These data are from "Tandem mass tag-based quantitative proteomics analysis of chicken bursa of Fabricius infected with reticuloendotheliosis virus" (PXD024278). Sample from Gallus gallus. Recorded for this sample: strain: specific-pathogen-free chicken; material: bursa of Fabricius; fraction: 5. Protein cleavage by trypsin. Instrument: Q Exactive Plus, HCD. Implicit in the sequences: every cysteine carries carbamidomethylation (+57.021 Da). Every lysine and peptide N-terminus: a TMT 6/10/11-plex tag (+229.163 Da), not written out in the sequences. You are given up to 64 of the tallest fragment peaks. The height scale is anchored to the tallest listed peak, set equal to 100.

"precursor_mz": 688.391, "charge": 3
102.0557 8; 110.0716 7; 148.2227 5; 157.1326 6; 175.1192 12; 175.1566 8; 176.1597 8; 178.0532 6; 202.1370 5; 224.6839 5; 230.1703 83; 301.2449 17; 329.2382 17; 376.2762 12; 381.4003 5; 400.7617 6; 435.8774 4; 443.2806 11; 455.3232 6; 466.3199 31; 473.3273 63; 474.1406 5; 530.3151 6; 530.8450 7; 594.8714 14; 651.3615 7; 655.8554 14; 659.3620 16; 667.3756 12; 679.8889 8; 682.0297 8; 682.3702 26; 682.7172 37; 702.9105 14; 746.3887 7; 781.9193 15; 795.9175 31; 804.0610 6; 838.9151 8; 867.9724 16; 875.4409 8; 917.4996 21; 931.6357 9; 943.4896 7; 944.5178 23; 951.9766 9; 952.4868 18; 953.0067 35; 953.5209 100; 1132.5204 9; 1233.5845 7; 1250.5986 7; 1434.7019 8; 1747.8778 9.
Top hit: VNSESEQETKPK
Chance of being right: 99%
Modified residues: only the fixed ones
From protein: Protein RRP5 homolog (PDCD11, A0A8V0ZNQ3)
Location: 1470-1481
Measured neutral mass: 2062.151 Da
What each peak is: 102.0557 -> Imm-E; 230.1703 -> intact tag; 301.2449 -> a(1)+; 329.2382 -> b(1)+; 376.2762 -> y(1)+; 443.2806 -> b(2)+; 466.3199 -> y(4)++; 473.3273 -> y(2)+; 530.3151 -> b(3)+; 530.8450 -> y(5)++; 594.8714 -> y(6)++; 659.3620 -> b(4)+; 682.7172 -> parent-NH3+++; 702.9105 -> y(8)++; 746.3887 -> b(5)+; 795.9175 -> b(10)++; 867.9724 -> y(11)++; 875.4409 -> b(6)+; 931.6357 -> y(4)+; 1132.5204 -> b(8)+; 1233.5845 -> b(9)+